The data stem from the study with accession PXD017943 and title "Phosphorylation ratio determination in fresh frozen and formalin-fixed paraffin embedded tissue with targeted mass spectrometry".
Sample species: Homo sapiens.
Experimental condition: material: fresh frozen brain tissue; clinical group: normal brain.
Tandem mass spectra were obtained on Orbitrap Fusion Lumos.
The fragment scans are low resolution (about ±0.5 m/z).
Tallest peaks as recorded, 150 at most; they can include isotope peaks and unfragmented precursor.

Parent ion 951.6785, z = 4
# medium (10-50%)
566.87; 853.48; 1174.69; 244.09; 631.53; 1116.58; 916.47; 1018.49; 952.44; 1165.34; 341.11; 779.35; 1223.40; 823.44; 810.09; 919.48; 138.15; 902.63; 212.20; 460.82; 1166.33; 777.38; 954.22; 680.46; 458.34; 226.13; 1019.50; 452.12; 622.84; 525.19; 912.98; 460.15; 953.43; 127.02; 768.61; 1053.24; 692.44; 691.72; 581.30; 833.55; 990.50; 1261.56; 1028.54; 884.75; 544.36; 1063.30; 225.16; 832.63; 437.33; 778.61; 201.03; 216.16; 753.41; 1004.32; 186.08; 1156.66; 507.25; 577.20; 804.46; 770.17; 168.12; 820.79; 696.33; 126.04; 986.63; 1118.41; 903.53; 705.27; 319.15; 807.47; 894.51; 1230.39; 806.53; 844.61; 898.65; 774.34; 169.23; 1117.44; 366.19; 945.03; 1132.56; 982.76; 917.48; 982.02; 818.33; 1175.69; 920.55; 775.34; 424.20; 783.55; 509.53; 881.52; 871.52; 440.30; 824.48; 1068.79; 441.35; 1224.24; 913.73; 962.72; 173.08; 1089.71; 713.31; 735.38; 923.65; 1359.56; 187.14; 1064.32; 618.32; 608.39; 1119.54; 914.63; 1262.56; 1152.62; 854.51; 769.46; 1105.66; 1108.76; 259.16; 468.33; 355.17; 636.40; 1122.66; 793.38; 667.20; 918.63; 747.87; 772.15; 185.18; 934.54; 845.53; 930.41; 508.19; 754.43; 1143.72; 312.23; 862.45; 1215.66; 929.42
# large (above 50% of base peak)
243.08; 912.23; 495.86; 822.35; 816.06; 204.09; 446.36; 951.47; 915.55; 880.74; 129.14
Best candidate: VTNHEDGS(+79.97)PVNEPNETT(+79.97)PLTEPEKLPLKEEDGK
Conf.: 75%
Other possibilities: VTNHEDGS(+79.97)PVNEPNET(+79.97)TPLTEPEKLPLKEEDGK (15%)
Protein match: Neural cell adhesion molecule 2 (NCAM2, O15394)
Residues: 779-811
Organism: Homo sapiens
Observed mass: 3802.685 Da
Assignments (first sequence): 204.09 (y2); 319.15 (y3); 577.20 (y5); 705.27 (y6); 818.33 (y7); 915.55 (y8); 1028.54 (y9); 1156.66 (y10); 912.23 (y16++); 1053.24 (y18++); 1174.69 (y20++); 1223.40 (y21++); 816.06 (y21+++); 581.30 (b5); 696.33 (b6); 753.41 (b7); 1116.58 (b10); 1230.39 (b11); 1359.56 (b12); 129.14 (y1-H2O); 735.38 (b7-H2O); 822.35 (b8-H3PO4); 919.48 (b9-H3PO4); 1018.49 (b10-H3PO4); 1132.56 (b11-H3PO4); 566.87 (b11-H3PO4++); 1261.56 (b12-H3PO4); 631.53 (b12-H3PO4++); 823.44 (b8-H3PO4 isotope); 916.47 (y8 isotope); 920.55 (b9-H3PO4 isotope); 1019.50 (b10-H3PO4 isotope); 1117.44 (b10 isotope); 1262.56 (b12-H3PO4 isotope)